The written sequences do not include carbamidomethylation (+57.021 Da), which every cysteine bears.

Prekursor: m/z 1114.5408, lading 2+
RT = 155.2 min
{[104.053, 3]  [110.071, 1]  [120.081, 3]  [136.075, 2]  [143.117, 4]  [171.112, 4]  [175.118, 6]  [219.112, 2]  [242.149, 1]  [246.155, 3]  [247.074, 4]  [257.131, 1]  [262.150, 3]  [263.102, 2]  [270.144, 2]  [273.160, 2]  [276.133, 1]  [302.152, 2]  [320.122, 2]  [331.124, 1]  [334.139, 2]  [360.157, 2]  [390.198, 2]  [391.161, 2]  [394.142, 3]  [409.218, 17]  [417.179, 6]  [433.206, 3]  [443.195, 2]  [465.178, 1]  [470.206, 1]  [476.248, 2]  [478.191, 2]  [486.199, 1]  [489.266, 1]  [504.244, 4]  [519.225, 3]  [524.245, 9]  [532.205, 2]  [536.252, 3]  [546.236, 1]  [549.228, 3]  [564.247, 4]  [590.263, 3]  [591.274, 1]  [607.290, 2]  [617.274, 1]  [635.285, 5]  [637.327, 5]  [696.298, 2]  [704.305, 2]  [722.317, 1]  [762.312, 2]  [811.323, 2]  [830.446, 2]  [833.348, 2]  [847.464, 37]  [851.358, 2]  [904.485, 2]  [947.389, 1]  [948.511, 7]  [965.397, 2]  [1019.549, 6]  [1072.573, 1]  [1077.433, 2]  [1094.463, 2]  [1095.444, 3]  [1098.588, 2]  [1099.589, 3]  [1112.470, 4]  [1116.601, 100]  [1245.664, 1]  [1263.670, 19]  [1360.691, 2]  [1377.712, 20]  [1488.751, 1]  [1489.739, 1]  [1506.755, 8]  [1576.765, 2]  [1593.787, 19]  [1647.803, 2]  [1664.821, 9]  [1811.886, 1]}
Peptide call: GLMDFAAENFPSTPLLDYAR
Conf.: near certain, 99%
Chemical formula: C101H150N24O31S
Monoisotopic mass: 2227.0620 Da
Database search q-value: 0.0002
Observed mass: 2227.067 Da
Order not shown by the fragments: G1-L2, A7-S12, P14-L15
Ions assigned:
ion	m/z
Imm-M	104.05
Imm-F	120.08
Imm-Y	136.08
a2	143.12
b2	171.11
y1	175.12
y2	246.16
b3	302.15
int. DFA	334.14
int. LMD	360.16
int. ENF	391.16
int. MDF	394.14
y3	409.22
b4	417.18
int. FPST	433.21
int. MDFA	465.18
y4	524.25
a5	536.25
b5-H2O	546.24
b5	564.25
a6	607.29
b6-H2O	617.27
b6	635.29
y5	637.33
y7-NH3	830.45
y7	847.46
y8	948.51
y14-NH3	1576.77
y14	1593.79
y15-NH3	1647.80
y15	1664.82
y16	1811.89

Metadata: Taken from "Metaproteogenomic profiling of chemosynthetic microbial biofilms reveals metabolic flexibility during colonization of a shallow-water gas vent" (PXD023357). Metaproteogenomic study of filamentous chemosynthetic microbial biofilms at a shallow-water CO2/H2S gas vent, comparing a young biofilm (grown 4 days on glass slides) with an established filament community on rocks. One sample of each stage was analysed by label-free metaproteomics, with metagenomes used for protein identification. Experimental condition: organism: microbial mat metagenome (Epsilon- and Gammaproteobacteria); material: filamentous microbial biofilm; setting: shallow-water marine gas vent, about 3 m depth; extract: total protein, Laemmli buffer and urea, in-gel trypsin digest; method: label-free nanoLC-MS/MS, C18, Q Exactive HF, data-dependent acquisition. For digestion, trypsin was used.